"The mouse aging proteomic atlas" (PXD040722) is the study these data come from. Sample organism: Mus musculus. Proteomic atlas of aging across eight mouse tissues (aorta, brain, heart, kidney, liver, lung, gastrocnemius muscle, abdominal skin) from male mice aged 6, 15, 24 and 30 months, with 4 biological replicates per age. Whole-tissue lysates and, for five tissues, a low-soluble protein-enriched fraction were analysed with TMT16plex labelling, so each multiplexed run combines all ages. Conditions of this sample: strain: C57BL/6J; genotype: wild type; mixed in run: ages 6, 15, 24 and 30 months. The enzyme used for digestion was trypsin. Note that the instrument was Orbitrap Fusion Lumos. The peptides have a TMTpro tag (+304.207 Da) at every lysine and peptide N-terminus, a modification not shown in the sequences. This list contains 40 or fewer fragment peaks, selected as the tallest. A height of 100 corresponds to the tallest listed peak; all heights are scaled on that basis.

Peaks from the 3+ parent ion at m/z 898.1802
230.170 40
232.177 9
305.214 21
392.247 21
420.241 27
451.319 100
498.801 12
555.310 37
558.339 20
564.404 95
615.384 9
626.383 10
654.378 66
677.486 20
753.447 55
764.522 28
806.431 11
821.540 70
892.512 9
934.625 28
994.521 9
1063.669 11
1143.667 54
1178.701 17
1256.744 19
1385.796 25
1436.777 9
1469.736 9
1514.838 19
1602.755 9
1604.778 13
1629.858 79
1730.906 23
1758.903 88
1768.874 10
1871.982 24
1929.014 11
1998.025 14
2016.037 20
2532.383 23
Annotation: 305.214 = intact tag; 392.247 = a1; 420.241 = b1; 451.319 = y1; 498.801 = b4^2; 564.404 = y2; 654.378 = y9^2; 677.486 = y3; 764.522 = y4; 806.431 = b9-H2O^2; 821.540 = y5; 892.512 = prec-NH3^3; 934.625 = y6; 1063.669 = y7; 1143.667 = b5; 1178.701 = y8; 1256.744 = b6; 1385.796 = b7; 1436.777 = y10; 1514.838 = b8; 1629.858 = b9; 1730.906 = a10; 1758.903 = b10; 1871.982 = b11; 1929.014 = b12; 1998.025 = b13-H2O; 2016.037 = b13
Possible identities:
1) DKSGFIEEDELGSILK, confident
PTMs: only the fixed ones
Molecular formula: C102[13C]21H201N21[15N]6O38
Calculated monoisotopic mass: 2691.5152 Da
Mass error: +1.3 ppm
Backbone bonds with an ion: 13 of 15
Protein match: Parvalbumin alpha (Pvalb, P32848)
Residues: 54-69
Observed mass: 2691.519 Da